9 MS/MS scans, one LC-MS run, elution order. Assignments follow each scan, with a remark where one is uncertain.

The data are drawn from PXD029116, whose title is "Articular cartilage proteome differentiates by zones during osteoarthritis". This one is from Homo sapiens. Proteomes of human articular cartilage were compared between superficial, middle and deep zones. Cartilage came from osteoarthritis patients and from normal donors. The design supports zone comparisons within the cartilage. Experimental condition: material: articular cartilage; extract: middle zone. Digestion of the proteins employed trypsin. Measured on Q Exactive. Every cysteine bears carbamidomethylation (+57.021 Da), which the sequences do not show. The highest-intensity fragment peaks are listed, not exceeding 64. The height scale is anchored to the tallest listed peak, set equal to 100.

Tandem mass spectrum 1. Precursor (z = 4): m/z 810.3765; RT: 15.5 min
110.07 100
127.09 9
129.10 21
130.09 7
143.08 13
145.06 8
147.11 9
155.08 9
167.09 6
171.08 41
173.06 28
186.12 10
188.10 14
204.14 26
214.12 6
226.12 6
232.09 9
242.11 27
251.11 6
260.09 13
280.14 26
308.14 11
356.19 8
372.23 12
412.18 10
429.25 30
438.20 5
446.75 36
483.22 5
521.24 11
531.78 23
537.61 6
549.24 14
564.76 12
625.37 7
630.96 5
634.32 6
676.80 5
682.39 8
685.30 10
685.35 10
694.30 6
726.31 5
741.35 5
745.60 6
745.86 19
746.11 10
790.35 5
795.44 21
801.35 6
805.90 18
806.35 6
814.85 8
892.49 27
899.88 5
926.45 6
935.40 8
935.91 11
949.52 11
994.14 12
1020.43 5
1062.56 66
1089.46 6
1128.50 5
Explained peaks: immonium H 110.07, y(12) 1062.56, internal P[+15.9949]G 171.08, y(10)²⁺ 446.75, y(5) 429.25, b(2) 173.06, y(10) 892.49, internal P[+15.9949]GA 242.11, y(2) 204.14, y(12)²⁺ 531.78, y(1)-H2O 129.10, y(9) 795.44, y(33)⁴⁺+i 745.86, y(18)²⁺ 805.90, internal P[+15.9949]GAP[+15.9949]GH 549.24, b(3) 260.09, internal P[+15.9949]G-CO 143.08, y(4) 372.23, b(21)²⁺+i 935.91, internal P[+15.9949]GH 308.14, y(11) 949.52, y(33)⁴⁺+2i 746.11, y(2)-H2O 186.12, b(15)-H2O²⁺ 685.30, y(15)²⁺ 685.35, internal P[+15.9949]GAP[+15.9949]G 412.18, internal GP-CO 127.09, y(1) 147.11, a(3) 232.09, internal GP 155.08, b(21)²⁺ 935.40, b(18)²⁺ 814.85, internal P[+15.9949]GGK 356.19, y(8) 682.39, a(2) 145.06, y(1)-NH3 130.09, y(7) 625.37, y(21)²⁺ 926.45, y(18)³⁺ 537.61, y(33)⁴⁺ 745.60, internal GPA 226.12, internal HP[+15.9949] 251.11, b(15)²⁺ 694.30, internal P[+15.9949]GAP[+15.9949]GA 483.22, b(24)³⁺ 726.31, internal P[+15.9949]GPP[+15.9949]G 438.20, b(20)²⁺ 899.88, b(23)²⁺ 1020.43
Top hit: DGSP[+15.9949]GGKGDRGENGSP[+15.9949]GAP[+15.9949]GAP[+15.9949]GHP[+15.9949]GPP[+15.9949]GPVGPAGK
P(correct): 0.60
Lower-ranked matches: -

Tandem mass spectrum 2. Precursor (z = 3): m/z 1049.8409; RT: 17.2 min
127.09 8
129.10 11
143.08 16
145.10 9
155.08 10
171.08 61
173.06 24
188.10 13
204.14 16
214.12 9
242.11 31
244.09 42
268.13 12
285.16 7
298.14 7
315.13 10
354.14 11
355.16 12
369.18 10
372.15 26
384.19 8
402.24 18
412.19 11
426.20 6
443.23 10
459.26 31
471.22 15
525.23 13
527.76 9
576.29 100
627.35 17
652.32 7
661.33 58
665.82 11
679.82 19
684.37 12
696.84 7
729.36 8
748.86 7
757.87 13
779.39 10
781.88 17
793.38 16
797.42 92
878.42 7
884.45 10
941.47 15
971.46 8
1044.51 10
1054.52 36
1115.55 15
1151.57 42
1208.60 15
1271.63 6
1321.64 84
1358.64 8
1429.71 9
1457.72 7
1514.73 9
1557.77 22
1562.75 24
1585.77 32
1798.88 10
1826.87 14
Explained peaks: no ion series assigned
Top hit: unknown

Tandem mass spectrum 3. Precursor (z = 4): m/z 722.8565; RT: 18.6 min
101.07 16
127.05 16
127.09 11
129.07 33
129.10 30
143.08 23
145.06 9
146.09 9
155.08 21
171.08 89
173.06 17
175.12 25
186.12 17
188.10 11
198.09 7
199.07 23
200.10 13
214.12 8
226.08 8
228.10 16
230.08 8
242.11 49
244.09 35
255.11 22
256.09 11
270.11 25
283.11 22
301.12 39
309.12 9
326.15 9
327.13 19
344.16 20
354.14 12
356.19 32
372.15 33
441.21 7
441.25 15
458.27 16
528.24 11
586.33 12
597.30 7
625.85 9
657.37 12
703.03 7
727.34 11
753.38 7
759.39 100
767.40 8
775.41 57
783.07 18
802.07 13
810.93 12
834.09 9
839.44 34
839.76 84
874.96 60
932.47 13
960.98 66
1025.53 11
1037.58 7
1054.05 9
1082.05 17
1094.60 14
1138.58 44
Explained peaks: y(25)³⁺ 759.39, internal P[+15.9949]G 171.08, y(28)³⁺ 839.76, y(21)²⁺ 960.98, y(19)²⁺ 874.96, y(16)²⁺ 775.41, internal GAP[+15.9949] 242.11, y(25)²⁺ 1138.58, b(4) 301.12, b(3) 244.09, y(18)²⁺ 839.44, internal AG 129.07, b(5) 372.15, internal P[+15.9949]GGK 356.19, y(1) 175.12, internal P[+15.9949]G-CO 143.08, b(4)-H2O 283.11, internal GP 155.08, a(5) 344.16, y(26)³⁺ 783.07, b(2) 173.06, y(24)²⁺ 1082.05, internal GK 186.12, y(4) 458.27, internal AG-CO 101.07, internal P[+15.9949]GG 228.10, y(4)-NH3 441.25, y(12) 1094.60, y(27)³⁺ 802.07, internal AGA 200.10, y(20)²⁺ 932.47, y(17)²⁺ 810.93, b(5)-H2O 354.14, y(6) 586.33, y(7) 657.37, internal P[+15.9949]GGKGD 528.24, internal GP-CO 127.09, y(13)²⁺ 625.85, a(2) 145.06, b(3)-H2O 226.08, y(11) 1037.58
Top hit: GDAGAP[+15.9949]GAP[+15.9949]GGKGDAGAP[+15.9949]GERGPP[+15.9949]GLAGAP[+15.9949]GLR
P(correct): 0.65
Lower-ranked matches: -

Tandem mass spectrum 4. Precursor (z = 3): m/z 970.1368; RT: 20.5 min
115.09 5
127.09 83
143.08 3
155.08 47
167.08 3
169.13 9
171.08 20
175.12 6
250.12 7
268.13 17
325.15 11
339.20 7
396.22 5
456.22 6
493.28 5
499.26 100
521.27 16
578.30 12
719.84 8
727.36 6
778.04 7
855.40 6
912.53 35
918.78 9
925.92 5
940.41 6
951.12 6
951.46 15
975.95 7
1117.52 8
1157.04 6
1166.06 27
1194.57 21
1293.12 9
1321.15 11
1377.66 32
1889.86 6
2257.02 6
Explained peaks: y(5) 499.26, a(2) 127.09, b(2) 155.08, y(30)²⁺ 1377.66, y(25)²⁺ 1166.06, y(26)²⁺ 1194.57, internal P[+15.9949]G 171.08, b(3) 268.13, b(6) 521.27, y(31)³⁺+i 951.46, b(7) 578.30, b(4) 325.15, y(29)²⁺ 1321.15, y(30)³⁺ 918.78, y(15)²⁺ 719.84, y(24)²⁺ 1117.52, y(21)²⁺ 975.95, b(3)-H2O 250.12, y(25)-H2O²⁺ 1157.04, y(31)³⁺ 951.12, y(9) 855.40, y(1) 175.12, a(6) 493.28, internal P[+15.9949]G-CO 143.08
Top hit: GPP[+15.9949]GPVGPP[+15.9949]GLTGPAGEPGREGSP[+15.9949]GADGPP[+15.9949]GR
P(correct): 0.35
Lower-ranked matches: -

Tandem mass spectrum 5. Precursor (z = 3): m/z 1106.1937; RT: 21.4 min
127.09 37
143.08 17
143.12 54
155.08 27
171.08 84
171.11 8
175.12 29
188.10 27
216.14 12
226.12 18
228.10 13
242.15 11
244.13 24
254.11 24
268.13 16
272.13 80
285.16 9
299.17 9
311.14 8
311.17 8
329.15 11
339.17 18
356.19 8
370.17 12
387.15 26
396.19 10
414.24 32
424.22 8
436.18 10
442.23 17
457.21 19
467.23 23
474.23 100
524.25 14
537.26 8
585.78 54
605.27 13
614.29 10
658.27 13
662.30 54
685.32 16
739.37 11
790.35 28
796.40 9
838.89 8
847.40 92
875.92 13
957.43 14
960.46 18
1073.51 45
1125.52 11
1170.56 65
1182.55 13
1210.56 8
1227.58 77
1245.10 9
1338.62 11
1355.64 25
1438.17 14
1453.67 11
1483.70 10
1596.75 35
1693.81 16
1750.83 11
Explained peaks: y(4) 474.23, y(17)²⁺ 847.40, internal P[+15.9949]G 171.08, internal P[+15.9949]GT 272.13, y(12) 1227.58, y(11) 1170.56, y(6) 662.30, a(2) 143.12, y(11)²⁺ 585.78, y(10) 1073.51, internal GP-CO 127.09, y(16) 1596.75, a(5) 414.24, y(1) 175.12, y(7) 790.35, internal GP 155.08, internal P[+15.9949]GTD 387.15, y(13) 1355.64, internal P[+15.9949]GT-H2O 254.11, internal PP[+15.9949]GAQ 467.23, y(4)-NH3 457.21, internal AGPP[+15.9949] 339.17, internal GPA 226.12, y(9) 960.46, internal P[+15.9949]G-CO 143.08, b(5) 442.23, internal GPP[+15.9949] 268.13, y(17) 1693.81, internal PP[+15.9949]GAQG 524.25, y(31)²⁺ 1438.17, y(18)²⁺ 875.92, y(5) 605.27, internal P[+15.9949]GAQ 370.17, y(13)-NH3 1338.62, y(18) 1750.83, internal GTP[+15.9949]G 329.15, internal P[+15.9949]K 242.15, y(15) 1483.70, y(12)²⁺ 614.29, internal QGPP[+15.9949] 396.19, y(27)²⁺ 1245.10, internal GP[+15.9949]K 299.17, y(12)-NH3 1210.56, b(2) 171.11, y(10)²⁺ 537.26, y(17)-NH3²⁺ 838.89, b(5)-H2O 424.22, internal GP[+15.9949]KG 356.19
Top hit: GLP[+15.9949]GTP[+15.9949]GTDGP[+15.9949]KGASGPAGPP[+15.9949]GAQGPP[+15.9949]GLQGMP[+15.9949]GER
P(correct): 0.20
Lower-ranked matches: GLP[+15.9949]GTP[+15.9949]GTDGPKGASGP[+15.9949]AGPP[+15.9949]GAQGPP[+15.9949]GLQGMP[+15.9949]GER [0.20]
The peaks do not settle the modification site.

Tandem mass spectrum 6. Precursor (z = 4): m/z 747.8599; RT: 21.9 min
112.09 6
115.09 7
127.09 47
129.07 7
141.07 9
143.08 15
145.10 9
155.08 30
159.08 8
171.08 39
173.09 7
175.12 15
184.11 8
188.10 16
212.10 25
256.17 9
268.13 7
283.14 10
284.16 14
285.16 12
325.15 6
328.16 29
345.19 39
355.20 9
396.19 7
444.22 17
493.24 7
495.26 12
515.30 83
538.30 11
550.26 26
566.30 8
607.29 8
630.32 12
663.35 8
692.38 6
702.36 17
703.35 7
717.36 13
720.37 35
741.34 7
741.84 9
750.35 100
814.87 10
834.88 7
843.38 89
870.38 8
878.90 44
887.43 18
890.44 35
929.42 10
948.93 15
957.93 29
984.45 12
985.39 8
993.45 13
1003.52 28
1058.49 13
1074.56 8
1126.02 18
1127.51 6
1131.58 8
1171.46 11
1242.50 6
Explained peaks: y(15)²⁺ 750.35, y(17)²⁺ 843.38, y(5) 515.30, a(2) 127.09, y(18)²⁺ 878.90, internal P[+15.9949]G 171.08, y(3) 345.19, b(10) 890.44, b(8) 720.37, b(2) 155.08, y(3)-NH3 328.16, y(20)²⁺ 957.93, b(11) 1003.52, b(6) 550.26, y(9) 887.43, y(24)-H2O²⁺ 1126.02, y(9)²⁺ 444.22, b(8)-H2O 702.36, y(20)-H2O²⁺ 948.93, internal P[+15.9949]G-CO 143.08, y(1) 175.12, internal GLP[+15.9949] 284.16, y(21)²⁺ 993.45, y(11) 1058.49, y(7) 717.36, y(10)-NH3 984.45, y(6) 630.32, y(16)²⁺ 814.87, y(19)²⁺ 929.42, internal GPQ 283.14, internal GT-H2O 141.07, y(15)-NH3²⁺ 741.84, internal TA-CO 145.10, internal P[+15.9949]GLA 355.20, b(7) 607.29, b(12) 1074.56, internal P[+15.9949]GPQGL 566.30, internal GT 159.08, b(13) 1131.58, internal AG 129.07, y(17)-NH3²⁺ 834.88, y(15)-H2O²⁺ 741.34, b(3) 268.13, internal P[+15.9949]GPQ 396.19, internal TA 173.09, internal PP[+15.9949]GPQ 493.24, immonium R-NH3 112.09, b(4) 325.15, a(8) 692.38
Top hit: GPP[+15.9949]GPQGLP[+15.9949]GLAGTAGEP[+15.9949]GRDGNP[+15.9949]GSDGLP[+15.9949]GR
P(correct): 0.70
Lower-ranked matches: -

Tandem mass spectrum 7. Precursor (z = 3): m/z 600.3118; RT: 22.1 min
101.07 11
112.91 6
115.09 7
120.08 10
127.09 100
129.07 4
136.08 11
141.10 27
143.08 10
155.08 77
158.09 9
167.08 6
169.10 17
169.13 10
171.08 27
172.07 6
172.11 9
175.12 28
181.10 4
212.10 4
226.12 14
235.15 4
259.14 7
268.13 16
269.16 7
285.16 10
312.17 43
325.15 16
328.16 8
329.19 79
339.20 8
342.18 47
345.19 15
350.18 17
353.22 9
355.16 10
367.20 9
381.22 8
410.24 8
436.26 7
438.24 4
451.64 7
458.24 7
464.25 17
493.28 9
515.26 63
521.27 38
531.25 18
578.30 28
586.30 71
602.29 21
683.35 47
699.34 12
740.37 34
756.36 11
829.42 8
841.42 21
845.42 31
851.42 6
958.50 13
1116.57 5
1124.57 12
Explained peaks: a(2) 127.09, y(3) 329.19, b(2) 155.08, y(6) 586.30, y(5) 515.26, y(7) 683.35, y(7)²⁺ 342.18, y(3)-NH3 312.17, b(6) 521.27, y(8) 740.37, b(10) 845.42, y(1) 175.12, b(7) 578.30, internal P[+15.9949]G 171.08, internal PA-CO 141.10, y(9) 841.42, internal PP[+15.9949]GPV 464.25, internal PA 169.10, b(3) 268.13, b(4) 325.15, internal GPA 226.12, b(11) 958.50, y(12) 1124.57, internal AG-CO 101.07, internal PAGE 355.16, internal P[+15.9949]G-CO 143.08, y(1)-NH3 158.09, internal P[+15.9949]GPV 367.20, a(6) 493.28, internal PP[+15.9949]GL 381.22, y(4) 458.24, b(13) 1116.57, internal AG 129.07
Top hit: GPP[+15.9949]GPVGPP[+15.9949]GLTGPAGEPGR
P(correct): 0.65
Lower-ranked matches: GP[+15.9949]PGPVGPP[+15.9949]GLTGPAGEPGR [0.05]
The peaks do not settle the modification site.

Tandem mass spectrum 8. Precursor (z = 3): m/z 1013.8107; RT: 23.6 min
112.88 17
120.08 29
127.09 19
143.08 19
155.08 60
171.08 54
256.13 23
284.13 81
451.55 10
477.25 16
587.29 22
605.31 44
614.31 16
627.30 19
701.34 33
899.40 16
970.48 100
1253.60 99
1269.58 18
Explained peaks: y(10) 970.48, y(13) 1253.60, internal GEP 284.13, b(2) 155.08, internal P[+15.9949]G 171.08, b(8) 605.31, y(7) 701.34, immonium F 120.08, b(8)-H2O 587.29, internal P[+15.9949]G-CO 143.08, a(2) 127.09, y(13)²⁺ 627.30, y(6) 614.31, b(6) 477.25
Top hit: GPPGPAGAPGPQGFQGNP[+15.9949]GEPGEP[+15.9949]GVSGPMGPR
P(correct): 0.20
Lower-ranked matches: GPPGPAGAP[+15.9949]GPQGFQGNPGEPGEP[+15.9949]GVSGPMGPR [0.15]
The peaks do not settle the modification site.

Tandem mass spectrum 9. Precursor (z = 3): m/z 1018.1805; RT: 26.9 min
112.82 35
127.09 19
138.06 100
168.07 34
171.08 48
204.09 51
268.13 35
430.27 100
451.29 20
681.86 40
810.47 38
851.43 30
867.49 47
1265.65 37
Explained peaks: y(4) 430.27, internal P[+15.9949]G 171.08, y(9) 867.49, y(14)²⁺ 681.86, y(8) 810.47, y(13) 1265.65, internal P[+15.9949]GP 268.13, b(9) 851.43
Top hit: GIP[+15.9949]GPVGEQGLP[+15.9949]GAAGQDGPPGPM[+15.9949]GPP[+15.9949]GLP[+15.9949]GLK
P(correct): 0.20
Lower-ranked matches: GIP[+15.9949]GPVGEQGLP[+15.9949]GAAGQDGPP[+15.9949]GPMGP[+15.9949]PGLP[+15.9949]GLK [0.15]
The peaks do not settle the modification site.